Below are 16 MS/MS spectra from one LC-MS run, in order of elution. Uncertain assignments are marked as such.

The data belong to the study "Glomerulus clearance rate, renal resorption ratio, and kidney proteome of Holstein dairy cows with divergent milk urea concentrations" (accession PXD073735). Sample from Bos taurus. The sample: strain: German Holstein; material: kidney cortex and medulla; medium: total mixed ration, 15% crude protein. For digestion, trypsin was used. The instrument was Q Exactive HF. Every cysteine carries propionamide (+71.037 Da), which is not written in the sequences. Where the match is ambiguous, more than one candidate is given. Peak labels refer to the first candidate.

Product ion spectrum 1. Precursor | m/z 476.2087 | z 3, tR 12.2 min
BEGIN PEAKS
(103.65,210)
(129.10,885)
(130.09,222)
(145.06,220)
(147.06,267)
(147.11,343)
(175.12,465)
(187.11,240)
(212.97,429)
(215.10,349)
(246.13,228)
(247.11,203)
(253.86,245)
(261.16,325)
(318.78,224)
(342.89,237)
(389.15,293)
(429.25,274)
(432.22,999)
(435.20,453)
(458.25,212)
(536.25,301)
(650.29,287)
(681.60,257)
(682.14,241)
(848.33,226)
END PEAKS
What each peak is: y1 (147.11), y2 (261.16), y3 (435.20), y4 (536.25), y5 (650.29), b2 (215.10), b3 (389.15), y1-H2O (129.10), y1-NH3 (130.09), a2 (187.11)
Possible peptides:
  VDCTANTNTCNK at M+1 (very high, 99%)
Modifications: only the fixed ones
Stretches of unproven order: V1-D2, T4-T7

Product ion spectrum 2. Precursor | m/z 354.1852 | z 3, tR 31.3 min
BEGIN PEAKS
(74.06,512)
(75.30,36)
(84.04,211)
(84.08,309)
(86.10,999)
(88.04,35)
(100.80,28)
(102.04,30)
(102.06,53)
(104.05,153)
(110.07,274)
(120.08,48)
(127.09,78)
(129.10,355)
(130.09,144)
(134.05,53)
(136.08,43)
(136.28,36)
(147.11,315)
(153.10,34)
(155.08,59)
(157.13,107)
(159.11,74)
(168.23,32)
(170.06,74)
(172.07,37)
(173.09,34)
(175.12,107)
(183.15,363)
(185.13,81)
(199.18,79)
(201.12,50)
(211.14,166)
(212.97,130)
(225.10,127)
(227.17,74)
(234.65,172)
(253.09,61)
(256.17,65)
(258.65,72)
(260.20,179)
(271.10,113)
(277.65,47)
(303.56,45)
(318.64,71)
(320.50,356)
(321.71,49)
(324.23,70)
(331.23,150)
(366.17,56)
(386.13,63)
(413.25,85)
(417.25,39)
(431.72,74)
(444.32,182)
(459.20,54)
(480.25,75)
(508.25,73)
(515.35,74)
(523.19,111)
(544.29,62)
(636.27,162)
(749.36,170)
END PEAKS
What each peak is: y1 (134.05), y2 (271.10), y3 (386.13), y4 (523.19), y5 (636.27), y5++ (318.64), y6 (749.36), y7++ (431.72), y8++ (480.25), y8+++ (320.50), y2-H2O (253.09), y6-H2O++ (366.17), a1 (74.06), internal PIL (324.23), imm(L/I) (86.10), imm(D) (88.04), imm(H) (110.07)
Possible peptides:
  TPILLHDHD (very high, 99%)
Modifications: none
Stretches of unproven order: none

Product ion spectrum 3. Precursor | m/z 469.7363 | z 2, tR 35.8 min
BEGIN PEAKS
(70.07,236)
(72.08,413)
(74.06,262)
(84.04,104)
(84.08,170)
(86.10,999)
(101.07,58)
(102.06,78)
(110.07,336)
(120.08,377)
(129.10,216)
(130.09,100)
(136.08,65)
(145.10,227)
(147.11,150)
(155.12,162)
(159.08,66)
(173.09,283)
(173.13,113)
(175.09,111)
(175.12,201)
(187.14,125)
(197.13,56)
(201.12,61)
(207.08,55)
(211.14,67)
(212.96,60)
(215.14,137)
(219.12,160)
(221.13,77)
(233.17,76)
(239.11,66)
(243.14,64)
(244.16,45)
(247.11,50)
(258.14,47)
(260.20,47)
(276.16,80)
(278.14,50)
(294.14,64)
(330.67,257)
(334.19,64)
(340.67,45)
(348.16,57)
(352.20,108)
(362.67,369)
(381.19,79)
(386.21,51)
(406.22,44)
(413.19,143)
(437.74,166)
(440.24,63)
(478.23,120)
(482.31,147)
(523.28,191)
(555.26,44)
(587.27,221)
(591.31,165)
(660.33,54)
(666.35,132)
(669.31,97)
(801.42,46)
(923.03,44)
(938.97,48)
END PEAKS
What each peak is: y1 (147.11), y2 (276.16), y3 (478.23), y4 (591.31), b3 (348.16), y1-H2O (129.10), y1-NH3 (130.09), y2-H2O (258.14), a2 (207.08), p-CH4SO++ (437.74), imm(E-H2O) (84.04), imm(K-NH3) (84.08), imm(L/I) (86.10), imm(E) (102.06)
Possible peptides:
  M[Oxidation]SIIW[Oxidation]EK (moderate, 65%)

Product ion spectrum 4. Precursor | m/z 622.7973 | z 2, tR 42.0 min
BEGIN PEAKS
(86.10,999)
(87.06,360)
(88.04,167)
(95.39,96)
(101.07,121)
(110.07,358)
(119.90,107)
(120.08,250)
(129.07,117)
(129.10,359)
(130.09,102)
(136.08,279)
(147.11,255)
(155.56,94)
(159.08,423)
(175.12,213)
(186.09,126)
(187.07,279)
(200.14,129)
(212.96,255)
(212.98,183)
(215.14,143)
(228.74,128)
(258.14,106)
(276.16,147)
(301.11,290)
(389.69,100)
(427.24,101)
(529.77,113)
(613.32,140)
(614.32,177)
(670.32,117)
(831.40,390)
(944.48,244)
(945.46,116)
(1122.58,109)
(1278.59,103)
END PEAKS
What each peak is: y1 (147.11), y2 (276.16), y6 (831.40), y7 (944.48), y8++ (529.77), b2 (187.07), b3 (301.11), y1-H2O (129.10), y1-NH3 (130.09), y2-H2O (258.14), a1 (88.04), a2 (159.08), internal AN (186.09), imm(L/I) (86.10), imm(N) (87.06), imm(H) (110.07)
Possible peptides:
  DANLW[Dioxidation]SLHEK (high, 90%)
Modifications: dioxidation on W5
Stretches of unproven order: D1-A2, W5-H8

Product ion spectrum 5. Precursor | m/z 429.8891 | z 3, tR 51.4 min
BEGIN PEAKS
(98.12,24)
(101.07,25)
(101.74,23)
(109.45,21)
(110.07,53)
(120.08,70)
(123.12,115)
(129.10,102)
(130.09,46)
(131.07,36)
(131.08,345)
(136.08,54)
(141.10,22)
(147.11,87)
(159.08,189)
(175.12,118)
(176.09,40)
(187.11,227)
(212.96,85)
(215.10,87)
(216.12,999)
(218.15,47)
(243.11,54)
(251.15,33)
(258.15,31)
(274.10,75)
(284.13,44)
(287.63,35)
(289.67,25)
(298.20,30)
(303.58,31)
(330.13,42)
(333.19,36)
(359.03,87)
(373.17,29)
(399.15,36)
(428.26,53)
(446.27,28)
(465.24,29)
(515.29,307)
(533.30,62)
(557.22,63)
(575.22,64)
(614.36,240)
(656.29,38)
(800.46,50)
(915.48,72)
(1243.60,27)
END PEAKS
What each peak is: none
Possible peptides: no reliable match

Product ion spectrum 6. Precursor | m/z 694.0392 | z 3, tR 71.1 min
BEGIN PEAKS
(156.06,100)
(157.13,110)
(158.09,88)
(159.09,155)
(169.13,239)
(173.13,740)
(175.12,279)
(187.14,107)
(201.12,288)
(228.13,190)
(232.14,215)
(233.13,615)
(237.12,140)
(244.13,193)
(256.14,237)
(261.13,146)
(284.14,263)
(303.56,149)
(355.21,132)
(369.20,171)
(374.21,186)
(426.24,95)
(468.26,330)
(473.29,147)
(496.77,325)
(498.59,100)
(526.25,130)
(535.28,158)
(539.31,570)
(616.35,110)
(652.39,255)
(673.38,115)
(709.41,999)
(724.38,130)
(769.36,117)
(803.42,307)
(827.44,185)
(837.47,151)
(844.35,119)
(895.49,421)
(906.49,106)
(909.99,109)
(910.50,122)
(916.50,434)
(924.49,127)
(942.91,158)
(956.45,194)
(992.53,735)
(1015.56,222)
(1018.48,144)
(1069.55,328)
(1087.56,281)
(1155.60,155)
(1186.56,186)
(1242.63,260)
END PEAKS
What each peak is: y1 (175.12), y2 (232.14), y3 (369.20), y4 (468.26), y5 (539.31), y6 (652.39), y7 (709.41), y7++ (355.21), y8 (895.49), y9 (992.53), y9++ (496.77), y10 (1155.60), y11 (1242.63), y16++ (909.99), b2 (261.13), b3 (374.21), b4 (473.29), b6 (724.38), b7 (837.47), b8 (924.49), b9 (1087.56), y1-NH3 (158.09), b8-H2O (906.49), b9-H2O (1069.55), b9-H2O++ (535.28), a2 (233.13), internal LS-CO (173.13), internal LS (201.12), internal PW-CO (256.14), internal PW (284.14), imm(W) (159.09)
Possible peptides:
  M[Oxidation]ILVNHLSYPWGLAVHGR at M+1 (very high, 99%)
Modifications: oxidation on M1
Stretches of unproven order: M1-I2, N5-H6

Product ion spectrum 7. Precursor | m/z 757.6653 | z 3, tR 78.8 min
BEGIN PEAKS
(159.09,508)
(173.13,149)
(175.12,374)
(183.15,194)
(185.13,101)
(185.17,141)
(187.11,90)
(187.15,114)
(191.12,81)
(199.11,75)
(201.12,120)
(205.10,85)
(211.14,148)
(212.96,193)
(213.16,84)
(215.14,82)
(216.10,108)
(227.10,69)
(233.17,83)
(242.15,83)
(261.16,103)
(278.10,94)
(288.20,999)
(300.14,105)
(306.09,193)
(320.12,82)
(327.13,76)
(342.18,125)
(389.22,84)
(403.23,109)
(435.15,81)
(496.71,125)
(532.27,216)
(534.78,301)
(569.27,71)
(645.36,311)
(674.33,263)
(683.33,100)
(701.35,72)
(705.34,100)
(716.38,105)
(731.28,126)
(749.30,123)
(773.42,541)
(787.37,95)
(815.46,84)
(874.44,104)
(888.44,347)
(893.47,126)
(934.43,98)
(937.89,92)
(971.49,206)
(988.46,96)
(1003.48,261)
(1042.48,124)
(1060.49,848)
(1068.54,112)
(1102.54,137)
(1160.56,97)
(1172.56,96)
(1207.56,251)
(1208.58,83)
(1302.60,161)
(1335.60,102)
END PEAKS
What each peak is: y1 (175.12), y2 (288.20), y3 (403.23), y4 (532.27), y5 (645.36), y7 (773.42), y8 (888.44), y9 (1003.48), y10 (1060.49), y11 (1207.56), b2 (306.09), b6 (749.30), y10-H2O (1042.48), a2 (278.10), internal AL (185.13), internal FG (205.10), internal NT (216.10), internal GAL (242.15), internal FGD (320.12), internal FGDD (435.15), imm(W) (159.09)
Possible peptides:
  MCVNTEWGAFGDDGALEDIR at M+1 (very high, 99%)
Modifications: only the fixed ones
Stretches of unproven order: M1-C2, V3-E6, W7-A9, G14-A15

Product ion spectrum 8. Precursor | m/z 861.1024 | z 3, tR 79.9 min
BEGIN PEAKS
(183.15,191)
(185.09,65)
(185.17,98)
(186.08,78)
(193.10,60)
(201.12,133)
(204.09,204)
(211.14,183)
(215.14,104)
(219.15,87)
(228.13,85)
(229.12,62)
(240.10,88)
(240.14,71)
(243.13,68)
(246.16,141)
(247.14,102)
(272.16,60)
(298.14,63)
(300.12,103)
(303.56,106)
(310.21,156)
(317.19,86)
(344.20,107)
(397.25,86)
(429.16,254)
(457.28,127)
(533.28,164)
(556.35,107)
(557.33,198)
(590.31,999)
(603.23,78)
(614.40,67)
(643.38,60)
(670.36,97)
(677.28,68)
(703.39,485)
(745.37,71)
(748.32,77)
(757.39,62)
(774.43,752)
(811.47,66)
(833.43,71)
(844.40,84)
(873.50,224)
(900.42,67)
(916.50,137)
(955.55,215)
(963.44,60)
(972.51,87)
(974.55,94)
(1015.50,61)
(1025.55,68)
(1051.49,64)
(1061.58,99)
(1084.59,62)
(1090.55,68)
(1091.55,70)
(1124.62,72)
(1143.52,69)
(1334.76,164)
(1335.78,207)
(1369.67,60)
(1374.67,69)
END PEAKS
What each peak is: y2 (246.16), y4 (533.28), y5 (590.31), y6 (703.39), y7 (774.43), y8 (873.50), y9 (974.55), y10 (1061.58), y14++ (745.37), b2 (247.14), b3 (344.20), b4 (457.28), b5 (556.35), b6 (643.38), b8 (916.50), y13-H2O (1374.67), a2 (219.15), internal PL-CO (183.15), internal SP (185.09), internal TV (201.12), internal PL (211.14), internal PSD (300.12), internal PLV (310.21), internal PLVS (397.25), internal PSDE (429.16), internal PLVSCV (670.36)
Possible peptides:
  VFPLVSCVSSPSDESTVALGCLAR at M+2 (very high, 99%)
Modifications: only the fixed ones
Stretches of unproven order: V1-F2, C7-V8, P11-E14, C21-L22, A23-R24

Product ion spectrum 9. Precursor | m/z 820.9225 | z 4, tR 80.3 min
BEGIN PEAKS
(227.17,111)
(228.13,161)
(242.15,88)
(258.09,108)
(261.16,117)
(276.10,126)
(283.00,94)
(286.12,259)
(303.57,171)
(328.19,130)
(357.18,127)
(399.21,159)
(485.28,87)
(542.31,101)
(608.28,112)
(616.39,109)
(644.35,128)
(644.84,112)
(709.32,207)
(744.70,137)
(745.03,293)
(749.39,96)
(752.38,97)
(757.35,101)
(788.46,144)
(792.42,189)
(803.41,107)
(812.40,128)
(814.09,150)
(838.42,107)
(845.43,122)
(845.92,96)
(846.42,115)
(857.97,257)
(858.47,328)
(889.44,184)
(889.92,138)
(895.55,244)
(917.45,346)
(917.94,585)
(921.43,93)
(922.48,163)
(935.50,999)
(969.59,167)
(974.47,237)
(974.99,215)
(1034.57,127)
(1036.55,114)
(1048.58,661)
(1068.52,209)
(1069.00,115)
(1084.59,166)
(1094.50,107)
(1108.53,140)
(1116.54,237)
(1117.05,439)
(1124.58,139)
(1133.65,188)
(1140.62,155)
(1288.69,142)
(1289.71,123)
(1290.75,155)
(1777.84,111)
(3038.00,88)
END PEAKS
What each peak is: y5 (616.39), y9 (1084.59), y11 (1288.69), y11++ (644.84), y15++ (845.92), y16 (1777.84), y16++ (889.44), y17++ (917.94), y18++ (974.47), y20++ (1068.52), y21++ (1117.05), y21+++ (745.03), b8 (709.32), b10 (935.50), b11 (1048.58), y8-H2O++ (485.28), y10-NH3 (1124.58), y21-NH3++ (1108.53), internal NL (228.13), internal PGM (286.12), internal IEN (357.18), internal LPGM (399.21), y15++ iso1 (846.42)
Possible peptides:
  TGGGEHAVLLLPGMLGSGETDFGPQ[Deamidated]IENLNKK (low, 45%)
  TGGGEHAVLLLPGMLGSGETDFGPQIEN[Deamidated]LNKK (very low, 10%)
  TGGGEHAVLLLPGMLGSGETDFGPQIENLN[Deamidated]KK (very low, 10%)
Localization is not certain.

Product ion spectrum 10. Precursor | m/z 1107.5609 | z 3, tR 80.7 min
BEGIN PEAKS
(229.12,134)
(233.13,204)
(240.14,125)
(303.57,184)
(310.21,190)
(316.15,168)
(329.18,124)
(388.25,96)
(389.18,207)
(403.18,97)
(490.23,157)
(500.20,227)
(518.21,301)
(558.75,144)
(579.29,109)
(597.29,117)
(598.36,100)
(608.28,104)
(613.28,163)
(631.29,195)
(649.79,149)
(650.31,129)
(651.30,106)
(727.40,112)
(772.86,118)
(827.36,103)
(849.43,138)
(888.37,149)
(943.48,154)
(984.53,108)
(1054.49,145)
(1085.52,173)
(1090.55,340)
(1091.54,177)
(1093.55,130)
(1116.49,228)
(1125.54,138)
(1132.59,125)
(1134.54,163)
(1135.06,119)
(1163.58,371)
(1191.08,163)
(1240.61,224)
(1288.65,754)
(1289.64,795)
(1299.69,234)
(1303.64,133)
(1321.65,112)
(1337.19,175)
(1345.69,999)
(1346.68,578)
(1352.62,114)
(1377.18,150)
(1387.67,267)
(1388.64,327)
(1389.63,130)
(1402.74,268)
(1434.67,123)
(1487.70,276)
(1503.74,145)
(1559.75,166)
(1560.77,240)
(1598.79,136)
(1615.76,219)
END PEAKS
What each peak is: y4 (579.29), y5 (650.31), y9 (1090.55), y11 (1288.65), y14 (1559.75), y21++ (1134.54), y22++ (1191.08), y23++ (1240.61), y25++ (1345.69), y29++ (1560.77), b3 (316.15), b4 (403.18), b5 (518.21), b6 (631.29), y21-H2O++ (1125.54), y25-NH3++ (1337.19), b5-H2O (500.20), b6-H2O (613.28), internal PLV (310.21), y11 iso1 (1289.64)
Possible peptides:
  TVDSDIPLVLVSGNHDVGN[Deamidated]VPTPETIAEFQR (moderate, 70%)
  TVDSDIPLVLVSGN[Deamidated]HDVGNVPTPETIAEFQR (very low, 10%)
Localization is not certain.

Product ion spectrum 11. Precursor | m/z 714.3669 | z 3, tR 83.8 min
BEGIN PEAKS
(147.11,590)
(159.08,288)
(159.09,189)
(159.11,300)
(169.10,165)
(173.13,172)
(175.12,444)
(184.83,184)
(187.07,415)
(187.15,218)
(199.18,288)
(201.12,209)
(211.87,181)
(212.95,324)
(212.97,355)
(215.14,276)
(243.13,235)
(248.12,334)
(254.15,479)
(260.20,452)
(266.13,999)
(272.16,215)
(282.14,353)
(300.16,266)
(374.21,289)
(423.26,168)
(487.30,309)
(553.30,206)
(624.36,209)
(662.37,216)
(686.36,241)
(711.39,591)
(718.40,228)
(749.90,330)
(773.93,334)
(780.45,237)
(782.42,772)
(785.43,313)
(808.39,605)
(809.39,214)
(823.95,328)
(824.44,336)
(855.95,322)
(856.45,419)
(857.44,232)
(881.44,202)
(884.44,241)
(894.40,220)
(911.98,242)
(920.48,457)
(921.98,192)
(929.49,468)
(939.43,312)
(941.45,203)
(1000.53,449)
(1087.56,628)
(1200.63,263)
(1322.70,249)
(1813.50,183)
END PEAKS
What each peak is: y1 (175.12), y3 (374.21), y4 (487.30), y5 (624.36), y6 (711.39), y7 (782.42), y8 (929.49), y9 (1000.53), y10 (1087.56), y11 (1200.63), b3 (266.13), b8 (808.39), b9 (939.43), b3-H2O (248.12), internal LSA-H2O (254.15), internal LSA (272.16)
Possible peptides:
  GAHLTAQEMLSAFASHIQAR at M+2 (very high, 99%)
Modifications: none
Stretches of unproven order: G1-H3, L4-E8, Q18-A19

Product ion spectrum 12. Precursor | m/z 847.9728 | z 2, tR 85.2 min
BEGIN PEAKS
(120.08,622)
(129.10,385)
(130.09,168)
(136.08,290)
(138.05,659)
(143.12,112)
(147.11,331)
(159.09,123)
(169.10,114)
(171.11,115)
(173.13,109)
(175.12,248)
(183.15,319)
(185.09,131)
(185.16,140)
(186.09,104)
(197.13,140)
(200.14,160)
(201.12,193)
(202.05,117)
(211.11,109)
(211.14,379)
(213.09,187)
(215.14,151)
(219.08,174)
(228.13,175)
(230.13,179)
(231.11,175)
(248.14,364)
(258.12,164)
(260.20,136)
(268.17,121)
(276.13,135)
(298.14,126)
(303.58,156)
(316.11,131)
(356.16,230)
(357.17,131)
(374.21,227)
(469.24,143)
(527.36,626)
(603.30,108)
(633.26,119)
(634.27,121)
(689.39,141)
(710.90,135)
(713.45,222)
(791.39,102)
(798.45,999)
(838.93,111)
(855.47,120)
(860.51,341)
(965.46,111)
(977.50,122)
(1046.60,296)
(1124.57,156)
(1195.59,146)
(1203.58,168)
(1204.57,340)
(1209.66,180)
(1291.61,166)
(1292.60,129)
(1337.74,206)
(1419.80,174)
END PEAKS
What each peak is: y1 (147.11), y2 (260.20), y5 (527.36), y7 (713.45), y8 (860.51), y9 (1046.60), y10 (1209.66), y12 (1419.80), b2 (276.13), y1-H2O (129.10), y1-NH3 (130.09), b2-H2O (258.12), b3-NH3 (356.16), b4-NH3 (469.24), b7-NH3 (965.46), a2 (248.14), internal VPA (268.17), internal PLY (374.21), imm(F) (120.08), imm(Y) (136.08), imm(W) (159.09)
Possible peptides:
  QFPLYWFSVPAVLK (very high, 99%)
Modifications: none
Stretches of unproven order: Q1-F2, P3-L4, S8-V9, P10-V12

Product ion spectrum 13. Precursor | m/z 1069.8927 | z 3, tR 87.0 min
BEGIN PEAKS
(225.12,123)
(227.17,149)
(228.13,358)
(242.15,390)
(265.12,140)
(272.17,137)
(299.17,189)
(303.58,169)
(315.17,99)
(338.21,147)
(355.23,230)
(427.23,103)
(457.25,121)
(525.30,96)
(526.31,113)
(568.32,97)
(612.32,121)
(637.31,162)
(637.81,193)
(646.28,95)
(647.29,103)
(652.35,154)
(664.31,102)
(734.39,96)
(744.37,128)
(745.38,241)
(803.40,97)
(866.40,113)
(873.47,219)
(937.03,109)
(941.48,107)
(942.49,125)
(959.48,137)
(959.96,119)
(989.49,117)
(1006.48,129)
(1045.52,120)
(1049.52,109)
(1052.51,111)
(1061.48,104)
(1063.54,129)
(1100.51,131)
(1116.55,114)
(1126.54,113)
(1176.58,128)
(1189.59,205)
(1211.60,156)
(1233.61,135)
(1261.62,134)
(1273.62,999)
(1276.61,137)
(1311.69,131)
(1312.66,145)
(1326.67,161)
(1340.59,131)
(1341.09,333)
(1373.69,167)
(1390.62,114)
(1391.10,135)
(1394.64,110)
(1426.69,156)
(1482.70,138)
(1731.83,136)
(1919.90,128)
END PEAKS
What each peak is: y7 (745.38), y8 (873.47), y10 (1045.52), y11 (1176.58), y12 (1273.62), y12++ (637.31), y23++ (1211.60), b2 (242.15), b3 (355.23), y4-NH3 (457.25), y14-H2O++ (734.39), b2-NH3 (225.12), b3-NH3 (338.21), y12++ iso1 (637.81)
Possible peptides:
  QLILDTVFSASLWGGMLVPMGDKPSSIADR at M+3 (high, 90%)
Modifications: none
Stretches of unproven order: Q1-L2, L4-V7, F8-V18, G21-D22, P24-R30

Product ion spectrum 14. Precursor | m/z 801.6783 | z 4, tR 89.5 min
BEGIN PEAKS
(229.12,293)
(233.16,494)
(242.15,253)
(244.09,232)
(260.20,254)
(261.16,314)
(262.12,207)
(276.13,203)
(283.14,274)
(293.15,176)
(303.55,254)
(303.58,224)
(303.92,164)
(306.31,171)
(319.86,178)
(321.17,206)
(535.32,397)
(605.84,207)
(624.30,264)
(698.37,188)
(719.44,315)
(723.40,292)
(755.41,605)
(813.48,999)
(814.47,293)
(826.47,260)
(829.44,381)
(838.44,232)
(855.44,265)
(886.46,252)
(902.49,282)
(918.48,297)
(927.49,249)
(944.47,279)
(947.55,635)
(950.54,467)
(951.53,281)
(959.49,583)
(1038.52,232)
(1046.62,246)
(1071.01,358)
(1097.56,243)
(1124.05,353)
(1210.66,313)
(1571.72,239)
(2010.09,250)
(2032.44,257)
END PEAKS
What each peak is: y7 (813.48), y8 (950.54), y9 (1097.56), y10 (1210.66), y10++ (605.84), y13++ (755.41), y15++ (886.46), y20++ (1124.05), y13-CH4SO++ (723.40), b9-H2O (826.47), internal GLA (242.15)
Possible peptides:
  AFTLGLAGLLGDGVFN[Deamidated]FGELLM[Oxidation]HPVLESLR (very low, 35%)
  AFTLGLAGLLGDGVFNFGELLM[Oxidation]HPVLESLR at M+1 (very low, 25%)
The extra dalton could be deamidation or an isotope peak.

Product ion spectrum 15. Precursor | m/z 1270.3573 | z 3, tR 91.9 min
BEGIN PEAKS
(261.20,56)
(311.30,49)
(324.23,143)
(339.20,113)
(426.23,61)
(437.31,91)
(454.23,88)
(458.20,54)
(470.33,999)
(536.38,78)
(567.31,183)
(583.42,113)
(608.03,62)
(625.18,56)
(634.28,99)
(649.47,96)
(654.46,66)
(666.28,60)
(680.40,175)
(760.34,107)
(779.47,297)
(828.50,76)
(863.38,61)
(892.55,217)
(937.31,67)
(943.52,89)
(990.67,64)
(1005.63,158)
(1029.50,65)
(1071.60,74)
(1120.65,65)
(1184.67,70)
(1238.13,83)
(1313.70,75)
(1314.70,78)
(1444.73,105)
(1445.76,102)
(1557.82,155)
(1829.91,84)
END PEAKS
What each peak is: y4 (470.33), y5 (583.42), y6 (654.46), y7 (828.50), y8 (943.52), y9 (1071.60), y10 (1184.67), y11 (1313.70), y12 (1444.73), y13 (1557.82), b4 (454.23), b5 (567.31), b6 (680.40), b7 (779.47), b8 (892.55), b9 (1005.63), b10 (1120.65), a4 (426.23), internal PII (324.23), internal QPI (339.20), internal PIIL (437.31), internal PIILV (536.38), y11 iso1 (1314.70)
Possible peptides:
  DQPIILVLLDITPM[Oxidation]MGVLDGVLMELQDCALPLLK at M+2 (low, 50%)
  DQPIILVLLDITPMM[Oxidation]GVLDGVLMELQDCALPLLK at M+2 (low, 45%)
Localization is not certain.

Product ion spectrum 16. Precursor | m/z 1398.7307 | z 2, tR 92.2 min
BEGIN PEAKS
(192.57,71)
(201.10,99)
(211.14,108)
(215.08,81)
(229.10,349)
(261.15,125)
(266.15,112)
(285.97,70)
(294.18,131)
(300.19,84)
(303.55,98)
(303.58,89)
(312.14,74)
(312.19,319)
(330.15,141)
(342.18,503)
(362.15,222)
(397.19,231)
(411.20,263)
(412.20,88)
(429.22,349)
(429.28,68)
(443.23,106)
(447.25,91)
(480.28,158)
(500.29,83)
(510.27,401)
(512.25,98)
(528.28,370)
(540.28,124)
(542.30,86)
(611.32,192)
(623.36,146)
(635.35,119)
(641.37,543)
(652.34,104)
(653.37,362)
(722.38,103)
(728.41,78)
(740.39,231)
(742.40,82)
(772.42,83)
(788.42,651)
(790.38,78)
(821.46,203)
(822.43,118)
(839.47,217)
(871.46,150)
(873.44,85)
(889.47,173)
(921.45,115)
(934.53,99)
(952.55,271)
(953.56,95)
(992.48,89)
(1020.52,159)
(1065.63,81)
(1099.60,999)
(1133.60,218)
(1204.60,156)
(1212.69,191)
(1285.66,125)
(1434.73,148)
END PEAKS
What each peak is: y2 (261.15), y4 (447.25), y7 (788.42), y8 (889.47), y10 (1099.60), y11 (1212.69), b8 (921.45), b9 (1020.52), b10 (1133.60), y8-H2O (871.46), b2-H2O (215.08), b3-H2O (362.15), b13-H2O (1434.73), internal LPT-H2O (294.18), internal VLS (300.19), internal PTM-H2O (312.14), internal LPT (312.19), internal PTM (330.15), internal MLP (342.18), internal PTMV (429.22), internal LPTM (443.23), internal PTMVV (528.28), internal PLTPM (540.28), internal PTMVVL (641.37), internal PLTPML (653.37)
Possible peptides:
  MTFLPTMVVLSTMMLPLTPMLSVLE at M+1 (high, 90%)
Modifications: none
Stretches of unproven order: M1-V8, S11-M14, P16-L17, P19-L21, S22-V23, L24-E25